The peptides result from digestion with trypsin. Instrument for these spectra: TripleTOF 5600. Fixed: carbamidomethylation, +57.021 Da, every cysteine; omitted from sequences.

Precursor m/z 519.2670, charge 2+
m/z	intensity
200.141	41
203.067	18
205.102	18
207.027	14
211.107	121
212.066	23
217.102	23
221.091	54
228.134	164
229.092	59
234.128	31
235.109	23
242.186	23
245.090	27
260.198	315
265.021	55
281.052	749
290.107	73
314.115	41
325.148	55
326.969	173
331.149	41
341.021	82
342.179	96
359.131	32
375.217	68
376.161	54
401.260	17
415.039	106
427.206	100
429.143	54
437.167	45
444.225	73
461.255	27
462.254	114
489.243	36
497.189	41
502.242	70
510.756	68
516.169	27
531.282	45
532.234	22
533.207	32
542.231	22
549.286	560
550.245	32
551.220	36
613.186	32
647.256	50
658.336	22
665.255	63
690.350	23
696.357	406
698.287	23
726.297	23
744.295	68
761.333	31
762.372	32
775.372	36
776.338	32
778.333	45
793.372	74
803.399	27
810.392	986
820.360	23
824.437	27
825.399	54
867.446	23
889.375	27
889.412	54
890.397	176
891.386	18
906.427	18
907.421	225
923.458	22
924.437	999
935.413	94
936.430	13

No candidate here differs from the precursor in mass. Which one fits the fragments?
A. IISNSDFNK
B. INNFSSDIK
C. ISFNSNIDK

B, i.e. INNFSSDIK. b and y ions that find a matching peak: 1 for A, 11 for B and 3 for C.

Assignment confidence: almost certain, 99%
Peak identities:
| m/z | ion |
|---|---|
| 200.141 | a2 |
| 203.067 | internal SD |
| 211.107 | b2-NH3 |
| 228.134 | b2 |
| 229.092 | internal NN |
| 242.186 | y2-H2O |
| 260.198 | y2 |
| 325.148 | b3-NH3 |
| 342.179 | b3 |
| 375.217 | y3 |
| 376.161 | internal NNF |
| 437.167 | internal FSSD |
| 462.254 | y4 |
| 489.243 | b4 |
| 510.756 | precursor-NH3++ |
| 531.282 | y5-H2O |
| 549.286 | y5 |
| 696.357 | y6 |
| 778.333 | b7 |
| 793.372 | y7-NH3 |
| 810.392 | y7 |
| 906.427 | y8-H2O |
| 907.421 | y8-NH3 |
| 924.437 | y8 |